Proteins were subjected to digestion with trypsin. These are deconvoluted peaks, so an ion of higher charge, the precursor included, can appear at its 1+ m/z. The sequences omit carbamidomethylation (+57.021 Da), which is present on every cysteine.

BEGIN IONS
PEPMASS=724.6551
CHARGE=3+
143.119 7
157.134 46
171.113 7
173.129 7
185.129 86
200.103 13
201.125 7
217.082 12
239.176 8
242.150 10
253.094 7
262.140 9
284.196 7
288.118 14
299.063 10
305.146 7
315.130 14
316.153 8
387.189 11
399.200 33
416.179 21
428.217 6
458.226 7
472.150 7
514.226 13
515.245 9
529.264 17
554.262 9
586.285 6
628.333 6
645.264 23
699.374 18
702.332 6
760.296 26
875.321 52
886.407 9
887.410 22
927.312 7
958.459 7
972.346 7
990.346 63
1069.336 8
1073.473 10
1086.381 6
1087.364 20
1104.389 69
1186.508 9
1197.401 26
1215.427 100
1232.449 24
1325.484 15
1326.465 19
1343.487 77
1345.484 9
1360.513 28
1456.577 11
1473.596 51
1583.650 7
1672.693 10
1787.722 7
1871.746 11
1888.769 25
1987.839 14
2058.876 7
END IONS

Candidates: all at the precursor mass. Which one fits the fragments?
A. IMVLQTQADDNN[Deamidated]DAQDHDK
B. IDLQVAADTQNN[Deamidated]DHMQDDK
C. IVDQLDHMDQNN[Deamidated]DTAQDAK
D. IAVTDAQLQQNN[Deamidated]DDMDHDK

Result: D, IAVTDAQLQQNN[Deamidated]DDMDHDK.

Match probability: 95%
Fragment annotation:
mz,ion
143.119,internal-AV-CO
157.134,a2+
171.113,internal-AV
173.129,internal-VT-CO
185.129,b2+
200.103,y3++
201.125,internal-VT
217.082,internal-TD
242.150,internal-QL
253.094,internal-DH
262.140,y2+
284.196,b3+
288.118,internal-TDA
315.130,internal-DAQ
316.153,internal-VTD
387.189,internal-AVTD
399.200,y3+
416.179,internal-TDAQ
428.217,internal-DAQL
514.226,y4+
645.264,y5+
699.374,b7+
760.296,y6+
875.321,y7+
972.346,y8-H2O+
990.346,y8+
1086.381,y9-H2O+
1087.364,y9-NH3+
1104.389,y9+
1215.427,y10-NH3+
1232.449,y10+
1343.487,y11-NH3+
1360.513,y11+
1456.577,y12-NH3+
1473.596,y12+
1583.650,y13-H2O+
1672.693,y14+
1787.722,y15+
1871.746,y16-NH3+
1888.769,y16+
1987.839,y17+
2058.876,y18+